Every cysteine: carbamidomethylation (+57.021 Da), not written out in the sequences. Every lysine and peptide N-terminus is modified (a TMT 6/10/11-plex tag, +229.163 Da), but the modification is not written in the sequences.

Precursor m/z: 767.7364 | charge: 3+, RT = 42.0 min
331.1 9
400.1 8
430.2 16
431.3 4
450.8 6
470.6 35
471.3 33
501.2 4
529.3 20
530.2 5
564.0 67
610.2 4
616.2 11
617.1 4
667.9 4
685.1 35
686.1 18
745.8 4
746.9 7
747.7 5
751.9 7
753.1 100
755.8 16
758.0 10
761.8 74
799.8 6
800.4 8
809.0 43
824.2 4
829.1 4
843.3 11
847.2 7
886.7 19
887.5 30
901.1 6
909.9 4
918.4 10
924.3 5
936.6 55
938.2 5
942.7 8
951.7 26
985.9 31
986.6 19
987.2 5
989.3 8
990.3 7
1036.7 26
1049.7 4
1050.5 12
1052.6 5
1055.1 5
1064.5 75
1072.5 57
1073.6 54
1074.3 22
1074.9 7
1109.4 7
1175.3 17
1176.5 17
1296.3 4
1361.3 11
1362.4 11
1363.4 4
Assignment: TVVSSGSAAGEGEVRPSTPQR - secure, 99%
Modified residues: only the fixed ones
Molecular formula: C92[13C]4H162N29[15N]O35
Bond coverage: 13 of 20
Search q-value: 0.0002
Source protein: XK-related protein 4 (Xkr4, Q5GH67)
Observed mass: 2300.187 Da
Stretches of unproven order: S5-S7, G10-E11, G12-E13, V14-R15, P16-S17, P19-Q20
Peak assignments:
1064.5	b20++
761.8	precursor-H2O+++
564.0	y10++
936.6	y19++
809.0	b15++
470.6	y8++
685.1	y6
985.9	y20++
951.7	b18++
529.3	b3
886.7	y18++
686.1	y6 isotope
1175.3	b11
430.2	b2
843.3	y17++
1361.3	b13
1362.4	b13 isotope
616.2	b4
918.4	b8
331.1	b1
989.3	b9
400.1	y3
847.2	b7
901.1	b17++
1055.1	b20-H2O++
530.2	b3 isotope
617.1	b4 isotope
431.3	b2 isotope

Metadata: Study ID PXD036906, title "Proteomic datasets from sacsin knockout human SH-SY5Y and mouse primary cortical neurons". The sample material stems from Mus musculus. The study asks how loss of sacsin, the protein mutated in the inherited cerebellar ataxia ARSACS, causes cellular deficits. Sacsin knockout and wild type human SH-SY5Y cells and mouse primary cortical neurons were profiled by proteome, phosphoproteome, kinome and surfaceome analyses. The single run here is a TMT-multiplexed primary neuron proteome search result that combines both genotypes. Proteolytic enzyme: trypsin. Fragmentation was carried out by CID. Fragment m/z values are accurate only to about 0.5.